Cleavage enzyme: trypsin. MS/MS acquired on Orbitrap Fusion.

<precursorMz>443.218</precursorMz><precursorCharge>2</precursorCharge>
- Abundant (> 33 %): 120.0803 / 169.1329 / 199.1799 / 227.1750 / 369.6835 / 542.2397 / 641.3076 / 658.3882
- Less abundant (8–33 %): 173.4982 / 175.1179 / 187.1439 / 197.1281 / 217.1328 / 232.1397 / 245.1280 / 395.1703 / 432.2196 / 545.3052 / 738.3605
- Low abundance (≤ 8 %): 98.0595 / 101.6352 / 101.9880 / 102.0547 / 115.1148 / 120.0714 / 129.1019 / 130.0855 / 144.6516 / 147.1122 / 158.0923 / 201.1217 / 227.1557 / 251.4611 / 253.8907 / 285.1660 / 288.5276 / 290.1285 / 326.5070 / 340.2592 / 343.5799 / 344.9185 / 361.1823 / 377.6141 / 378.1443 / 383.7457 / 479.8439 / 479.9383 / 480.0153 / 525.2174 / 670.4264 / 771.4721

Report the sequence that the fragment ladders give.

Precursor neutral mass is 884.421 Da (m/z 443.218, charge state 2+).

With water plus a proton (19.018) as the starting point, the y ladder from the C-terminus reads:
y1 175.1179: +156.1001 = R
y2 232.1397: +57.0218 = G
y3 395.1703: +163.0306 = M(+31.99)
y4 542.2397: +147.0694 = F
y5 641.3076: +99.0679 = V
y6 738.3605: +97.0529 = P
Between the last y ion and the whole peptide (MH+): 147.07 = F

The peptide matched here is FPVFM[Dioxidation]GR; its mass is calculated as 884.421 Da.

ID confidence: 90%
Peaks accounted for: 542.24 y4 | 369.68 y6(2+) | 641.31 y5 | 120.08 immonium F | 169.13 int PV-CO | 738.36 y6 | 217.13 a2 | 197.13 int PV | 245.13 b2 | 232.14 y2 | 175.12 y1 | 395.17 y3 | 525.22 y4-NH3 | 378.14 y3-NH3 | 158.09 y1-NH3